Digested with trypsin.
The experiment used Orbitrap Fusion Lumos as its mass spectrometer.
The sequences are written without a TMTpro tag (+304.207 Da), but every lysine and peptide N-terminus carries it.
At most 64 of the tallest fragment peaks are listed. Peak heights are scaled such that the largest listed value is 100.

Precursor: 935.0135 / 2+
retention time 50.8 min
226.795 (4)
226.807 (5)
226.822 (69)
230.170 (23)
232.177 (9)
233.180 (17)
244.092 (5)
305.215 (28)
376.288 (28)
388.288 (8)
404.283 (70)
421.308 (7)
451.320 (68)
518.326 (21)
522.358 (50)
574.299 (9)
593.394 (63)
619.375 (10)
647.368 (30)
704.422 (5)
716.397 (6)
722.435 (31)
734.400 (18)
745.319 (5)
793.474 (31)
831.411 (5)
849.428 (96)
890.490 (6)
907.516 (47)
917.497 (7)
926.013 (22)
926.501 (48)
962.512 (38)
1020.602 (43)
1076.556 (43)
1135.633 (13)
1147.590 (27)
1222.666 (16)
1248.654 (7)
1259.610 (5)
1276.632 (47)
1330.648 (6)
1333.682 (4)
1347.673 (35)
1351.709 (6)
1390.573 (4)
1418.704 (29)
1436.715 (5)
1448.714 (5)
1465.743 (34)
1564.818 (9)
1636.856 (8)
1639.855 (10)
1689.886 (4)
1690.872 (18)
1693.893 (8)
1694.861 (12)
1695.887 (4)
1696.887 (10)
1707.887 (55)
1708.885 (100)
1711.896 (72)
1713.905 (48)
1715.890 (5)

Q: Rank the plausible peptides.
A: VNESDINAEAAK - firm

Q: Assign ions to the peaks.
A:
849.428  b5
404.283  b1
451.320  y1
593.394  y3
522.358  y2
926.501  precursor-NH3++
907.516  y6
1276.632  b9
1076.556  b7
1020.602  y7
962.512  b6
1347.673  b10
1465.743  y11
793.474  y5
722.435  y4
647.368  b3
1418.704  b11
376.288  a1
305.215  tag ion
1147.590  b8
926.013  precursor-H2O++
518.326  b2
734.400  b4
1222.666  y9
1135.633  y8
619.375  a3
1351.709  y10
890.490  y6-NH3
1330.648  b10-NH3
1259.610  b9-NH3
704.422  y4-H2O
1448.714  y11-NH3
244.092  internal-NE
831.411  b5-H2O
1333.682  y10-H2O

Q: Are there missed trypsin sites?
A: It has none.

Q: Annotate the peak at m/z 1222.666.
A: The ion at m/z 1222.666 is y9, corresponding to the last 9 residues (SDINAEAAK), charge 1+.

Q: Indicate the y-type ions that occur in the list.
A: y1, y2, y3, y4, y5, y6, y7, y8, y9, y10 and y11.